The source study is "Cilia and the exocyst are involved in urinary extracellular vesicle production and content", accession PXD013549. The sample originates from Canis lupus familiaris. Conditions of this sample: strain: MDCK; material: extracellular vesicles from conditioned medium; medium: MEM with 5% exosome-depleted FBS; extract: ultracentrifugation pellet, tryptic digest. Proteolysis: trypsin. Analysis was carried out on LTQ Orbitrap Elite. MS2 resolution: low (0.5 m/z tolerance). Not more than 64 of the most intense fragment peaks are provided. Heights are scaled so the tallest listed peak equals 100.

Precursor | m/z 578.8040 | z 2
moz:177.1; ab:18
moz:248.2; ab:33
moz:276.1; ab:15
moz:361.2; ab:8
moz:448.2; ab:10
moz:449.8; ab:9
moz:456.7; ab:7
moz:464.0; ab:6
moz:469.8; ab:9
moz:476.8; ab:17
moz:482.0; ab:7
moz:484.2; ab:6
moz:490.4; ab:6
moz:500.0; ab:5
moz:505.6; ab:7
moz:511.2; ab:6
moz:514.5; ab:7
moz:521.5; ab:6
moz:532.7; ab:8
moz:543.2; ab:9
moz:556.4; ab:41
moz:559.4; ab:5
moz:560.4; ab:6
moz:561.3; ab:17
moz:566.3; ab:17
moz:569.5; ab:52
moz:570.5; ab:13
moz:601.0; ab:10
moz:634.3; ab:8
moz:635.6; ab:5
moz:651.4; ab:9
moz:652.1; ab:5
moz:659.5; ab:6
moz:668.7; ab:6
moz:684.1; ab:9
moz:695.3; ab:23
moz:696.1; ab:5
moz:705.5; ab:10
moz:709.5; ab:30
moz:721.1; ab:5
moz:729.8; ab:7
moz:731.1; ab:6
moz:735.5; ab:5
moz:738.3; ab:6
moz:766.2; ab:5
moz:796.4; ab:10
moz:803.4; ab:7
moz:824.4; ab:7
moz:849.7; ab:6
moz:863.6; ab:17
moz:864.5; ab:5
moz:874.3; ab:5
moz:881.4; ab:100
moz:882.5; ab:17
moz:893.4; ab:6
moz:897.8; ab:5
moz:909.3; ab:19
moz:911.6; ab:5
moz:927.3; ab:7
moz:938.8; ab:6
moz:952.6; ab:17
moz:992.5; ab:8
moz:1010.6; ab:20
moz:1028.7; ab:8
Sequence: (cam)-FAGDKGYLTK
Chance of being right: 80%
Other possibilities: -
Fragment annotation: a1 = 177.1; y2 or a2 = 248.2; b2 = 276.1; y3 = 361.2; b4 = 448.2; y9^2 = 476.8; p-H2O^2 = 569.5; y6 = 709.5; b7 = 796.4; y7 = 824.4; y8-H2O = 863.6; y8 = 881.4; y8 M+1 = 882.5; y9 = 952.6; b9-H2O = 992.5; b9 = 1010.6